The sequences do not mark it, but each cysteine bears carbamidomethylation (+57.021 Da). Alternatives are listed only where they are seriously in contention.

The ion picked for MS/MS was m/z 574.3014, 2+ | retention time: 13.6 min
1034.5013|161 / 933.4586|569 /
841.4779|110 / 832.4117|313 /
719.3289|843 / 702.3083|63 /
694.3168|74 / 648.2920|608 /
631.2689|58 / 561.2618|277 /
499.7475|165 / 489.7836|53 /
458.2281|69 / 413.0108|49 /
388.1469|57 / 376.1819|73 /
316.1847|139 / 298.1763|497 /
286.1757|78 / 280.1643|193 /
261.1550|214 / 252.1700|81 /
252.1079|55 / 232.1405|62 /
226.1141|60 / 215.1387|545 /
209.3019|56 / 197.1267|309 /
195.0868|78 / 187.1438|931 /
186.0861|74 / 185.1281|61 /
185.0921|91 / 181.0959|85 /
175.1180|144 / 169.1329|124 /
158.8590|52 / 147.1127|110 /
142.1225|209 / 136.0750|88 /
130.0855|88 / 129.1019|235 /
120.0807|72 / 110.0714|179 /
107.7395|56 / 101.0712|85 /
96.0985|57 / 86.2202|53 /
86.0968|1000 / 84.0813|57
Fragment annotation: y1 +K = 147.1127 | y2 +N = 261.1550 | y3 +D = 376.1819 | y5 +GQ = 561.2618 | y6 +S = 648.2920 | y7 +A = 719.3289 | y8 +L = 832.4117 | y9 +T = 933.4586 | y10 +T = 1034.5013 | b2 +IT = 215.1387 | b3 +T = 316.1847 | y1-H2O = 129.1019 | y1-NH3 = 130.0855 | y6-NH3 = 631.2689 | y7-NH3 = 702.3083 | y9-H2O^2 = 458.2281 | b2-H2O = 197.1267 | b3-H2O = 298.1763 | a2 = 187.1438 | internal LA = 185.1281 | internal GQ = 186.0861 | internal TLA = 286.1757 | internal SGQD = 388.1469 | imm K-NH3 = 84.0813 | imm L/I = 86.0968 | imm Q = 101.0712
Top hit: ITTLASGQDNK
Conf.: very high, 99%
Modifications: none
Molecular formula: C47H82N14O19
Calculated mass: 1146.5881 Da
Error: +0.2 ppm
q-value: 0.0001
Source protein: Dienelactone hydrolase domain-containing protein (ASPBRDRAFT_45203, A0A1L9UE08)
Order taken from the database: G7-Q8

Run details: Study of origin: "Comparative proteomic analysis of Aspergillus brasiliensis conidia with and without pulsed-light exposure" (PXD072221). organism=Aspergillus brasiliensis CBS 101740. Recorded for this sample: strain: CBS 101740; material: conidia; treatment: pulsed light; dose: 1.24 J/cm2. The proteins had been digested by trypsin. Acquisition instrument: Q Exactive HF.